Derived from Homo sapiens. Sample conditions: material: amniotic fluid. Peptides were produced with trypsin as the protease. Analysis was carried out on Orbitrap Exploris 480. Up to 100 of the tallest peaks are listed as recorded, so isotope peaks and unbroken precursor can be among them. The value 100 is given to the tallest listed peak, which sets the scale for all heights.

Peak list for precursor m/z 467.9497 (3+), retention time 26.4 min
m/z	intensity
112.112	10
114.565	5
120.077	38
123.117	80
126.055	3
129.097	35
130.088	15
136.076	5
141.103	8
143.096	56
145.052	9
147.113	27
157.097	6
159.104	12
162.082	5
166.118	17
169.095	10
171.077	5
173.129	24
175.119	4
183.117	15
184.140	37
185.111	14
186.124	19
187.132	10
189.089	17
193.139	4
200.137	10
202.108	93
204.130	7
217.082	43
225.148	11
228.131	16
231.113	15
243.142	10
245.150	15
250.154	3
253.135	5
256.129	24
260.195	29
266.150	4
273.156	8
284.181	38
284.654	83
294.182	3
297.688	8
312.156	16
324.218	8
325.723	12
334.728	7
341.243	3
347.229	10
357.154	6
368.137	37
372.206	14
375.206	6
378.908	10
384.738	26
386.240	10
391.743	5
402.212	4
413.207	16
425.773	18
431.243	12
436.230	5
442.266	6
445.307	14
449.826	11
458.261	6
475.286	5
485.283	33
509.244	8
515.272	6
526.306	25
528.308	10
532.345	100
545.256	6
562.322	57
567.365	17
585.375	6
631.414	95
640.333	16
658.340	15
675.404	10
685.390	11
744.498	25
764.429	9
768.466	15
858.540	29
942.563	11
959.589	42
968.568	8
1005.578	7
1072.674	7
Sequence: ISEITNIVSK(cam)LK
ID confidence: likely
Labelled peaks:
532.345 y4
631.414 y5
959.589 y8
858.540 y7
260.195 y2
147.113 y1
744.498 y6
173.129 a2
312.156 b3-18
640.333 b6-18
658.340 b6
130.088 y1-17
942.563 y8-17
386.240 SK(cam)L internal
1072.674 y9
442.266 ITNI internal